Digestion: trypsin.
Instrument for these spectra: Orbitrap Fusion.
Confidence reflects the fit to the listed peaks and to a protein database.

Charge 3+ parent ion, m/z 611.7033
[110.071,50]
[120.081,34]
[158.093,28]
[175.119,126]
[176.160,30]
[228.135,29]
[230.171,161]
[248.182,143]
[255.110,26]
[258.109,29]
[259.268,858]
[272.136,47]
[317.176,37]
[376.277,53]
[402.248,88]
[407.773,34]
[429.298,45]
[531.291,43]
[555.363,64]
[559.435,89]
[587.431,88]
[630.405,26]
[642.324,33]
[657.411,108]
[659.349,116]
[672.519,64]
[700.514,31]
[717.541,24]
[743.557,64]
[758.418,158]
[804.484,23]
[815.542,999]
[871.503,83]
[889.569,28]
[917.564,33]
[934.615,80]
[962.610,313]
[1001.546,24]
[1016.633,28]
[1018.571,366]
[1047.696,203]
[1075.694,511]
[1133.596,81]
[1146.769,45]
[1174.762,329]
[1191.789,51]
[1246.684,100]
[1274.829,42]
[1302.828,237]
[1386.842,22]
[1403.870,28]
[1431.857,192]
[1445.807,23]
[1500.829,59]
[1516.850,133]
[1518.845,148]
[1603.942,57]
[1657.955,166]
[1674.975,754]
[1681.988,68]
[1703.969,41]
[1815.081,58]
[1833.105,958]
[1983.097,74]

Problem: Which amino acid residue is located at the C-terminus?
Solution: The residue is arginine (R).

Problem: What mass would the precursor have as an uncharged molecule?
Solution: Neutral mass = 3 × (m/z − 1.00728) = 1832.088 Da.

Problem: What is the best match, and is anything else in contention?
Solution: (tmt)-K(tmt)LDFLVQELNR 99%

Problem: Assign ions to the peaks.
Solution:
* 120.081 = imm(F)
* 158.093 = y1-NH3
* 175.119 = y1
* 228.135 = int. VQ
* 230.171 = tag ion
* 258.109 = int. QE
* 272.136 = y2-NH3
* 402.248 = y3
* 531.291 = y4
* 559.435 = a1
* 587.431 = b1
* 642.324 = y5-NH3
* 659.349 = y5
* 672.519 = a2
* 700.514 = b2
* 758.418 = y6
* 815.542 = b3
* 871.503 = y7
* 934.615 = a4
* 962.610 = b4
* 1001.546 = y8-NH3
* 1018.571 = y8
* 1047.696 = a5
* 1075.694 = b5
* 1133.596 = y9
* 1146.769 = a6
* 1174.762 = b6
* 1246.684 = y10
* 1274.829 = a7
* 1302.828 = b7
* 1403.870 = a8
* 1431.857 = b8
* 1833.105 = precursor

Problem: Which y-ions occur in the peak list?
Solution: y1, y3, y4, y5, y6, y7, y8, y9 and y10.

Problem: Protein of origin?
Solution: Endoribonuclease YloC (yloC, O34441), residues 245 to 255.

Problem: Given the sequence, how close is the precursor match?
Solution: The error is -2.4 ppm, given a calculated m/z of 611.7048.

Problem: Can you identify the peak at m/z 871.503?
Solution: The ion y7 gives the peak at m/z 871.503; it corresponds to the last 7 residues (LVQELNR), charge 1+.